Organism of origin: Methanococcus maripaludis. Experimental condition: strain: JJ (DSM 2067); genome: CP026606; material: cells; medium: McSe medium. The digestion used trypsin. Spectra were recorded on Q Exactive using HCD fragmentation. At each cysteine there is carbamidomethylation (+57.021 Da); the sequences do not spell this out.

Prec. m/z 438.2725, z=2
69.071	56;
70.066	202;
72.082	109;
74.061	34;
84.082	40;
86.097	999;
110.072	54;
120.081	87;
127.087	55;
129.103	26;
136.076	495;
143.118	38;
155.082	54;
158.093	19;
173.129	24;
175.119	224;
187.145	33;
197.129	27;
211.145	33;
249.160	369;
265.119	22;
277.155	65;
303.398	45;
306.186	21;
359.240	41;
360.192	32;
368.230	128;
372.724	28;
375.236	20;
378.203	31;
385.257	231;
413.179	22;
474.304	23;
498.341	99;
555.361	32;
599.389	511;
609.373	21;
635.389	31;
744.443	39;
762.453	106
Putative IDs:
  IYTIPLR [near certain]
Modified residues: none
Elemental formula: C42H70N10O10
Error: +3.2 ppm
Explained intensity: 81%
Bonds covered: 5 of 6
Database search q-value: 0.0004
From protein: Large ribosomal subunit protein eL31 (rpl31e, Q6M155)
Residues: 6-12
Order taken from the database: P5-L6
Fragment assignments:
69.071	56 "?";
70.066	202 "P immonium";
72.082	109 "?";
74.061	34 "T immonium";
84.082	40 "?";
86.097	999 "L/I immonium";
110.072	54 "?";
120.081	87 "?";
127.087	55 "?";
129.103	26 "?";
136.076	495 "Y immonium";
143.118	38 "?";
155.082	54 "?";
158.093	19 "y1-NH3";
173.129	24 "?";
175.119	224 "y1";
187.145	33 "?";
197.129	27 "?";
211.145	33 "internal IP";
249.160	369 "a2";
265.119	22 "internal YT";
277.155	65 "b2";
303.398	45 "?";
306.186	21 "?";
359.240	41 "?";
360.192	32 "b3-H2O";
368.230	128 "y3-NH3";
372.724	28 "y6-H2O++";
375.236	20 "?";
378.203	31 "b3";
385.257	231 "y3";
413.179	22 "?";
474.304	23 "?";
498.341	99 "y4";
555.361	32 "?";
599.389	511 "y5";
609.373	21 "?";
635.389	31 "?";
744.443	39 "y6-H2O";
762.453	106 "y6"